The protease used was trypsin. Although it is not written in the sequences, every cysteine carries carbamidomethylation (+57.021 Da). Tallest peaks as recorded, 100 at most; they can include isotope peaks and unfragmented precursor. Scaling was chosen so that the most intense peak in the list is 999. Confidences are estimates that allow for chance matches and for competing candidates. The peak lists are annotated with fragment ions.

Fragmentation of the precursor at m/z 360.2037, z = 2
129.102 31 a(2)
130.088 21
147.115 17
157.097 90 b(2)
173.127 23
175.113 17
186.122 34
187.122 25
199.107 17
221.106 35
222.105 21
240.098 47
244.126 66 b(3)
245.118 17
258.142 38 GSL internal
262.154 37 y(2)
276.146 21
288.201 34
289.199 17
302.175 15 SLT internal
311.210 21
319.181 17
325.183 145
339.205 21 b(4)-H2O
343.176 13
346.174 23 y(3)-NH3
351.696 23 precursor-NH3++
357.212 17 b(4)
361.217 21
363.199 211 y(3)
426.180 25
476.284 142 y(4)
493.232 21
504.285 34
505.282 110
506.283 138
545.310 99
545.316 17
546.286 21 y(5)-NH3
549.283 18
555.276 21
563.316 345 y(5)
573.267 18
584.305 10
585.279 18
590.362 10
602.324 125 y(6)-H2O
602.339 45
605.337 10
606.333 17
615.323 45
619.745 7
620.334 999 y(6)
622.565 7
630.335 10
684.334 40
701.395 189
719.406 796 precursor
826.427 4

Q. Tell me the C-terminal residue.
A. It is arginine (R).

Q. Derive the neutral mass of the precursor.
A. 718.393 Da, obtained as 2 × (m/z − 1.00728).

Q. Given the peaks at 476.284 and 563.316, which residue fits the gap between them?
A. The gap is 87.032, which matches serine (S), residue mass 87.032.

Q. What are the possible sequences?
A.
- VGSLTSR	0.99